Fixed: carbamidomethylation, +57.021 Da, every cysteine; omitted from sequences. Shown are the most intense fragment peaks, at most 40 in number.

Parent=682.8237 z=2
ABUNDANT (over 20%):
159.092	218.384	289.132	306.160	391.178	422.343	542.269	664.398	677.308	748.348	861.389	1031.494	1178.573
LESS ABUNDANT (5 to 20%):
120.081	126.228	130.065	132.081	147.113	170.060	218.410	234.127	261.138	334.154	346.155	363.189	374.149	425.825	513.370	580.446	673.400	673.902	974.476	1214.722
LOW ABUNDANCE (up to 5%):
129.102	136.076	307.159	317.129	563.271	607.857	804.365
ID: WFGIGFDYFGR
Probability: 0.99
Theoretical neutral mass: 1363.6350 Da | Explained intensity: 35% | Bond coverage: 6 of 10 | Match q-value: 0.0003 | From protein: Methionine--tRNA ligase, cytoplasmic (MetRS, A1ZBE9) | Residues: 336-346 | Organism: Drosophila melanogaster
Assignments: {"imm F": 120.081, "imm Y": 136.076, "imm W": 159.092, "a2": 306.160, "b2": 334.154, "b3": 391.178, "y4": 542.269, "y6": 804.365, "y7": 861.389, "y8": 974.476, "y9": 1031.494, "y10": 1178.573}

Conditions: The sample is from Drosophila melanogaster. Sample details: material: flight muscle. The peptides come from proteins digested with trypsin. How were the spectra acquired? On Q Exactive HF, using HCD.